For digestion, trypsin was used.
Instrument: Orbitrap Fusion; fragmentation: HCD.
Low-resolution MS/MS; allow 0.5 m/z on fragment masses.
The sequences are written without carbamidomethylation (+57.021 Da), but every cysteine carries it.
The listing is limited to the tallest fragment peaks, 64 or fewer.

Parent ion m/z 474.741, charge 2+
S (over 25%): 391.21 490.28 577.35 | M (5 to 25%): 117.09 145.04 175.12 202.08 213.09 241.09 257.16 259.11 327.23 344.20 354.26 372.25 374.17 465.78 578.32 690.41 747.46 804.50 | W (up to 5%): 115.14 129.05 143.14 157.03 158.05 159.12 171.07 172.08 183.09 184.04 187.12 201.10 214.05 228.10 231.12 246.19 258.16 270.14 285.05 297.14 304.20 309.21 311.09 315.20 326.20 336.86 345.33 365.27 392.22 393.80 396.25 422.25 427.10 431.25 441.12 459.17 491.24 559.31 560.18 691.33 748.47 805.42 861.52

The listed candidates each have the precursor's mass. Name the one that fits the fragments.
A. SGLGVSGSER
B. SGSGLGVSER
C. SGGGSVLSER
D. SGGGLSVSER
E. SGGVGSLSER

(D)

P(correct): 0.99
Fragment ions: a2 117.09; b2 145.04; y1 175.12; b3-H2O 184.04; b3 202.08; a4 231.12; b4-H2O 241.09; b4 259.11; y2 304.20; a5 344.20; b5-H2O 354.26; b5 372.25; y3 391.21; y3 isotope 392.22; precursor-H2O^2+ 465.78; y4 490.28; y4 isotope 491.24; y5-H2O 559.31; y5 577.35; y5 isotope 578.32; y6 690.41; y6 isotope 691.33; y7 747.46; y7 isotope 748.47; y8 804.50; y8 isotope 805.42; y9 861.52